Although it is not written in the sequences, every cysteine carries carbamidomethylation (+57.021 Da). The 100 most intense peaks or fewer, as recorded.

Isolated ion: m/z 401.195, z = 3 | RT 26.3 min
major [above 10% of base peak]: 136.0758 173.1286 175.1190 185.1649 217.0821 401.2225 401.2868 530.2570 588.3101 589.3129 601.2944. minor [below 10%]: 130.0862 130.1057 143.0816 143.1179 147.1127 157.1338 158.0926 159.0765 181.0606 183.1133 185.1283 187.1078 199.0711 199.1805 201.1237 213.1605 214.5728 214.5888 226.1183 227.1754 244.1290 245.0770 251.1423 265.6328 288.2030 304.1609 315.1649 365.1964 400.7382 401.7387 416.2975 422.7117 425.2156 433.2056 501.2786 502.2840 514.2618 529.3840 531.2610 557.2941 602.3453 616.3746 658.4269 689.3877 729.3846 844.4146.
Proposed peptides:
1. DEIDKAPEER (firm, 99%)
Modified residues: none
Chemical formula: C49H80N14O21
Intensity explained: 28%
Bonds covered: 7 of 9
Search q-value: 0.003
Measured neutral mass: 1200.563 Da
Specificity: one end was not made by the enzyme
Marked peaks:
ion	m/z
y1	175.12
y2	304.16
y3	433.21
y4	530.26
y4++	265.63
y6	729.38
y6++	365.20
y7	844.41
y7++	422.71
b2	245.08
y1-NH3	158.09
a2	217.08
int(DK)	244.13
int(DKA)	315.16
y4 M+1	531.26

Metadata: The peptides result from digestion with trypsin. Measurements were performed with Q Exactive as the instrument.